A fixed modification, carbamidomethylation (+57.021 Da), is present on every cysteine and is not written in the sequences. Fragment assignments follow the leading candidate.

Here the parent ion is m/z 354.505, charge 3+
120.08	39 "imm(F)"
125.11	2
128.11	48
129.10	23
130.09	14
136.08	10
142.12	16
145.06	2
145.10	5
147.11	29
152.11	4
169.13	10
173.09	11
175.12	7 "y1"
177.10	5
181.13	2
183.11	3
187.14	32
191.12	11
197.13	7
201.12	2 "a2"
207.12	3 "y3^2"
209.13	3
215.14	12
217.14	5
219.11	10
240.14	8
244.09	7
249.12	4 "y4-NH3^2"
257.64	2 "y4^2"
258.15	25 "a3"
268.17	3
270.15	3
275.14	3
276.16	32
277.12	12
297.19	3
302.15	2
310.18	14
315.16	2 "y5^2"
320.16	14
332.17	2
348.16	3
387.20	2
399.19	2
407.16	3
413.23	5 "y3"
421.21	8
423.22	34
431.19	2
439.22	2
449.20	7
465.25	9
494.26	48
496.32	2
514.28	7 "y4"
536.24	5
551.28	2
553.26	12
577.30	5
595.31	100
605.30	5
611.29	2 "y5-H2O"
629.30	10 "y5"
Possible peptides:
1) IN[+0.9840]GFDTHTR | 0.25
2) something else | 0.75

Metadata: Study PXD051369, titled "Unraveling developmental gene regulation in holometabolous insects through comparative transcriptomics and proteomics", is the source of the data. Sample species: Bombyx mori. Conditions of this sample: material: whole animal; time: pupa, day 3 post-pupation; stage: pupa. Proteolysis was carried out with trypsin. The measurements used Orbitrap Exploris 480 as the mass spectrometer and HCD for fragmentation.